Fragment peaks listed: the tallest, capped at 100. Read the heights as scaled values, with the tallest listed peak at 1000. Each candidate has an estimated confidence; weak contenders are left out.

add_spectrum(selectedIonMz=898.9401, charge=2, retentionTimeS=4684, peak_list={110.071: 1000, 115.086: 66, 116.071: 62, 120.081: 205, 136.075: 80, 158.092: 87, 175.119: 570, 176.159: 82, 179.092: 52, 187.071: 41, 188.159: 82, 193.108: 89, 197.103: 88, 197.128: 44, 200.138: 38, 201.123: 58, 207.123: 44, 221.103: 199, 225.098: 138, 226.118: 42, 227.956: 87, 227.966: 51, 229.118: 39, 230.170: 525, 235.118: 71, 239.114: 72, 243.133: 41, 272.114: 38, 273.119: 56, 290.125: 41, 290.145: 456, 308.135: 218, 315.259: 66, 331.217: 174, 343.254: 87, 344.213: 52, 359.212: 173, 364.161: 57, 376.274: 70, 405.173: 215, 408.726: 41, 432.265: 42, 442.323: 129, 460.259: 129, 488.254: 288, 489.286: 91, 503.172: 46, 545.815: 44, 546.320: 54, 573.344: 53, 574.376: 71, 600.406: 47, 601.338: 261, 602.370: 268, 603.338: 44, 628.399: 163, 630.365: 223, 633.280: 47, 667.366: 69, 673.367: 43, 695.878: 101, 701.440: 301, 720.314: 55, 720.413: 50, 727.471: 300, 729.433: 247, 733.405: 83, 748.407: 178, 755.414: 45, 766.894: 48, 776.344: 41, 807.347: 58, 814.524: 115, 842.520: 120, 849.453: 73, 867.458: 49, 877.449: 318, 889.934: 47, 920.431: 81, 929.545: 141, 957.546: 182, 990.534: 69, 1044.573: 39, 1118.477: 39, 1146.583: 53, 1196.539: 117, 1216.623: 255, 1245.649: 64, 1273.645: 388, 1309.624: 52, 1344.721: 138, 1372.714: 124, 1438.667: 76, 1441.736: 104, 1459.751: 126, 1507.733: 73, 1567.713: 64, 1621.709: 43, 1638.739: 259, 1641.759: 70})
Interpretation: [TMT6plex]-EELFEISSLDDDR
Est. probability: 0.99
Elemental formula: C74[13C]4H122N17[15N]O30
Monoisotopic mass: 1795.8679 Da
Mass error: -1.2 ppm
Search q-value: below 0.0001
Precursor neutral mass: 1795.866 Da
Assigned peaks:
mz,ion
120.08,Imm-F
158.09,y1-NH3
175.12,y1
230.17,cleaved tag
273.12,y2-NH3
290.15,y2
331.22,a1
359.21,b1
405.17,y3
460.26,a2
488.25,b2
503.17,y4-NH3
573.34,a3
601.34,b3
633.28,y5
720.31,y6
720.41,a4
748.41,b4
807.35,y7
849.45,a5
877.45,b5
889.93,precursor-H2O²⁺
920.43,y8
990.53,b6
1146.58,b8-H2O
1196.54,y10
1309.62,y11
1438.67,y12
1507.73,b11

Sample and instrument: Sample: Drosophila melanogaster. Protein cleavage by trypsin. Spectra were recorded on Orbitrap Fusion using HCD fragmentation.